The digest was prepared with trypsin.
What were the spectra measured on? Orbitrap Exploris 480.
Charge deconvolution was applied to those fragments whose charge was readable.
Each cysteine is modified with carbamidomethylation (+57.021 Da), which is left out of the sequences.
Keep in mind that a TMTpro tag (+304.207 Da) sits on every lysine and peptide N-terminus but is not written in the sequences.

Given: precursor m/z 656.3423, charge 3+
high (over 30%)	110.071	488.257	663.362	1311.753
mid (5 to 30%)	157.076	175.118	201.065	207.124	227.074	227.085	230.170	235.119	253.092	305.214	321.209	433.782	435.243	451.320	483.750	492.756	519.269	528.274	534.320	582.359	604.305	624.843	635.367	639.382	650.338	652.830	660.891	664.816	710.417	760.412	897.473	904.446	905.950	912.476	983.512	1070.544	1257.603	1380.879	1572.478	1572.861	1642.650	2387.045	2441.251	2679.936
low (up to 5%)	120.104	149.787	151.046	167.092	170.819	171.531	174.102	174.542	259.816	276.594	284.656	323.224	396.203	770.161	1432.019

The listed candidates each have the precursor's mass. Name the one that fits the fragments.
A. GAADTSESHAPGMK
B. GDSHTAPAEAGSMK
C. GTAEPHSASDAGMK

(C)

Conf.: 0.99
Fragment annotation: y1 +K 451.320 | y2 +M 582.359 | y3 +G 639.382 | y4 +A 710.417 | y6 +SD 912.476 | y7 +A 983.512 | y8 +S 1070.544 | y9^2+ +H 604.305 | y10^2+ +P 652.830 | b3 +GTA 534.320 | b4 +E 663.362 | b5 +P 760.412 | b6 +H 897.473 | b7^2+ +S 492.756 | b8^2+ +A 528.274 | b10 +SD 1257.603 | b11^2+ +A 664.816 | b7-18^2+ 483.750 | b8-18^2+ 519.269 | a4 635.367 | precursor-18^3+ 650.338 | PH-28 internal 207.124 | PH internal 235.119 | H immonium 110.071 | whole tag 305.214